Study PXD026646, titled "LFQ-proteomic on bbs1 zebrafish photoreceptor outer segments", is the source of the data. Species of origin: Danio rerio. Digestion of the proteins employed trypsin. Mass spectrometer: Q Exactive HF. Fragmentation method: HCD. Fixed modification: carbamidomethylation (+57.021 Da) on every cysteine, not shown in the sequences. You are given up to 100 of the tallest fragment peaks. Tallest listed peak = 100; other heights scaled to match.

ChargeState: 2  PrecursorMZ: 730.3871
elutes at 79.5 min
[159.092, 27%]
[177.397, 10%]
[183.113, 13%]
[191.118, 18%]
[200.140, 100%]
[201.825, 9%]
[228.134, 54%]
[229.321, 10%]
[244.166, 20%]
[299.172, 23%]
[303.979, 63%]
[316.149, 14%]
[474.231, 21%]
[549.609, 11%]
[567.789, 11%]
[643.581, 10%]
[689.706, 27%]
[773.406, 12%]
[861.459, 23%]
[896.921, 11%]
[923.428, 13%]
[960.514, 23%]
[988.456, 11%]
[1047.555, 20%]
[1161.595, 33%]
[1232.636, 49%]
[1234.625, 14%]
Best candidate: NLANSVTEEILEK
Confidence in the match: good
Modifications: none
Formula: C62H106N16O24
Theoretical neutral mass: 1458.7566 Da
Precursor mass error: +2.1 ppm
Intensity explained: 50%
Cleavages seen: 5 of 12
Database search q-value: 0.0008
Organism: Danio rerio
Order not shown by the fragments: N1-L2, T7-K13
What each peak is: 200.14 a2 | 228.13 b2 | 299.17 b3 | 861.46 y7 | 960.51 y8 | 1047.56 y9 | 1161.60 y10 | 1232.64 y11